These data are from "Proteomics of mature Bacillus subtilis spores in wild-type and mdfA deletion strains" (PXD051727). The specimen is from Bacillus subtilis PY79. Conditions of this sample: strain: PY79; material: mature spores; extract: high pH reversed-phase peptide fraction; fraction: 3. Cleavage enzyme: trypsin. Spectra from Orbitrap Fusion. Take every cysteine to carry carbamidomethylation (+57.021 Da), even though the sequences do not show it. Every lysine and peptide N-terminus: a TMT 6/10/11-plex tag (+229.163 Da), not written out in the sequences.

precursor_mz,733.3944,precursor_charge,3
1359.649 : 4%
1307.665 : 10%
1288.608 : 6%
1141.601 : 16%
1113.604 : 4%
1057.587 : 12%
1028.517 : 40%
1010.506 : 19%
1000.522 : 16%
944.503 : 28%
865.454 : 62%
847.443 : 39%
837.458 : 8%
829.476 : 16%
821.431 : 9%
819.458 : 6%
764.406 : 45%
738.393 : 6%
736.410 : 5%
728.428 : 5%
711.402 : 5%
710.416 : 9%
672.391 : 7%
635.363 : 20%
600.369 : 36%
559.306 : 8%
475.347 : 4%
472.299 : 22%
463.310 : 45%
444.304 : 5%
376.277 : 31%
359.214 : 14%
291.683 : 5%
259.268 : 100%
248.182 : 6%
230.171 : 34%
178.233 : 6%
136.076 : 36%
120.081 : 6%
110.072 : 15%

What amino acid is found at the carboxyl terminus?
It is lysine (K).

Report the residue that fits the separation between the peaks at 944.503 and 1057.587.
The peaks are 113.084 apart, matching leucine or isoleucine (L/I) with residue mass 113.084.

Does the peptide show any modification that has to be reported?
Yes, the peptide is modified: deamidation on N9.

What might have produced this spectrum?
EIYETYIIN[Deamidated]TQHSK, 0.99

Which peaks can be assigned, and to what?
ion	m/z
imm H	110.072
imm Y	136.076
whole tag	230.171
y3-H2O++	291.683
b1	359.214
y1	376.277
a2	444.304
y2	463.310
b2	472.299
y3	600.369
b3	635.363
y4-H2O	710.416
y4-NH3	711.402
y4	728.428
a4	736.410
b4	764.406
y5	829.476
a5	837.458
b5-H2O	847.443
b5	865.454
y6	944.503
a6	1000.522
b6-H2O	1010.506
b6	1028.517
y7	1057.587
a7	1113.604
b7	1141.601

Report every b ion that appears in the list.
b1, b2, b3, b4, b5, b6 and b7.

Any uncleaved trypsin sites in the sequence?
No missed cleavages.